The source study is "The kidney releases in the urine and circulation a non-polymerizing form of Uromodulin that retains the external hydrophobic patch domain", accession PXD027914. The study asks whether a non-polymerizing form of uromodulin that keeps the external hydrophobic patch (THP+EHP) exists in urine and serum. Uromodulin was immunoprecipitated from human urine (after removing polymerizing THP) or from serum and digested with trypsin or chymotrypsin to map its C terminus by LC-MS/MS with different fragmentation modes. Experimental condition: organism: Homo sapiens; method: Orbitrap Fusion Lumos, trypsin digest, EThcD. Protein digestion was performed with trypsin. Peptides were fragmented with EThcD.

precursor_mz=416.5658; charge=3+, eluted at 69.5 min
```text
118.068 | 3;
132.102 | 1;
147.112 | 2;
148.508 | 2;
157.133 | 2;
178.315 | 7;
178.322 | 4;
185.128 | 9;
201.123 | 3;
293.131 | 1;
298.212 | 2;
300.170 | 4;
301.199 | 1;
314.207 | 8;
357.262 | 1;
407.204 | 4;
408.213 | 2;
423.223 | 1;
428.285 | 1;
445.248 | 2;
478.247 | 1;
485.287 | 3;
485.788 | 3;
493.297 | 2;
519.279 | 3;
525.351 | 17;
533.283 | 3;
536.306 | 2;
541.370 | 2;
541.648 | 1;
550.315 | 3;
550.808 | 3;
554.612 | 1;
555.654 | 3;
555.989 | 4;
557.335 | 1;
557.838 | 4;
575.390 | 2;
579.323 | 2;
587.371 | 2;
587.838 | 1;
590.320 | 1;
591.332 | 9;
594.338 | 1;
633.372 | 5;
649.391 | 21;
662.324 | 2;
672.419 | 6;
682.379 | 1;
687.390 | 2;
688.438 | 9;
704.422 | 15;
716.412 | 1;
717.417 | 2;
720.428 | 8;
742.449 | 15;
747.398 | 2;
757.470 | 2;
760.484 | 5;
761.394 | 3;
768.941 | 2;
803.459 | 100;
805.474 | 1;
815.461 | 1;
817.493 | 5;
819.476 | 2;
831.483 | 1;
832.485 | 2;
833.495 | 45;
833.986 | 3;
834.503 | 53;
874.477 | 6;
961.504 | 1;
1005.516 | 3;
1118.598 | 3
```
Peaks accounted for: 147.112 is y(1) +K; 493.297 is y(8) 2+; 550.808 is y(9) 2+ +D; 587.371 is z(5); 716.412 is z(6) +E; 485.287 is z(8) 2+ +RP; 533.283 is c(4); 662.324 is c(5) +E; 761.394 is c(6) +V; 874.477 is c(7) +L; 1005.516 is c(8) +M; 1118.598 is c(9) +L; 717.417 is z(6)+H; 485.788 is z(8) 2+ isotope
Best candidate: FDRPEVLMLK
ID confidence: fairly confident, 90%
Modified residues: none
Calculated mass: 1246.6744 Da
Precursor error: +1.0 ppm
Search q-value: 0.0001